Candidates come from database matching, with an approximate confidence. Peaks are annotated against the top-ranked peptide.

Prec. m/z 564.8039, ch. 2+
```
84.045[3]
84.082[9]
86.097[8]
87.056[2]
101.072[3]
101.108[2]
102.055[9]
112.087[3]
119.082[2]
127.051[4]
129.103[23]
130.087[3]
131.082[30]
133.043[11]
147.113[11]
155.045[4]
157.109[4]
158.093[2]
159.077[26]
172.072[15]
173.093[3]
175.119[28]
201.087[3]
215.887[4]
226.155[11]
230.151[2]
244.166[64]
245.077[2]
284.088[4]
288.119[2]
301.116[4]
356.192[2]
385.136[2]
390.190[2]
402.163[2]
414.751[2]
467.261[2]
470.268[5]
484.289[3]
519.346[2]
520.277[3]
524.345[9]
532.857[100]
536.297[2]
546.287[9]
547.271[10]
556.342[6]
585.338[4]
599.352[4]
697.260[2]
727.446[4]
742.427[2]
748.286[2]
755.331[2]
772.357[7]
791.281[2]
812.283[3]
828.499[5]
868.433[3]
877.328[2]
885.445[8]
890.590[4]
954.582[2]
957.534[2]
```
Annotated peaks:
147.113  y1 +K
244.166  y2 +P
599.352  y5 +QNI
727.446  y6 +K
828.499  y7 +T
414.751  y7 2+
957.534  y8 +E
536.297  y9 2+ +N
172.072  b2 +GN
301.116  b3 +E
402.163  b4 +T
772.357  b7 +KQN
885.445  b8 +I
129.103  y1-H2O
130.087  y1-NH3
226.155  y2-H2O
470.268  y8-H2O 2+
155.045  b2-NH3
284.088  b3-NH3
385.136  b4-NH3
755.331  b7-NH3
356.192  int QNI
484.289  int KQNI
84.045  immonium E-H2O
84.082  immonium K-NH3
86.097  immonium L/I
87.056  immonium N
101.072  immonium Q
101.108  immonium K
102.055  immonium E
Putative peptide: GNETKQNIPK
ID confidence: almost certain
Mods: none; Molecular formula: C47H81N15O17; Theoretical neutral mass: 1127.5935 Da; Intensity explained: 43%; Bonds covered: 8 of 9; Protein's organism: Ectocarpus siliculosus; Observed mass: 1127.593 Da; Residues the ladder does not order: Q6-N7

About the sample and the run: The sample derives from Ectocarpus siliculosus. Recorded for this sample: strain: Ec32; material: histones from isolated nuclei; extract: acid-extracted histones, SDS-PAGE gel band, protease digest. The peptides come from proteins digested with trypsin. The spectra come from Q Exactive HF-X, and fragmentation was by HCD.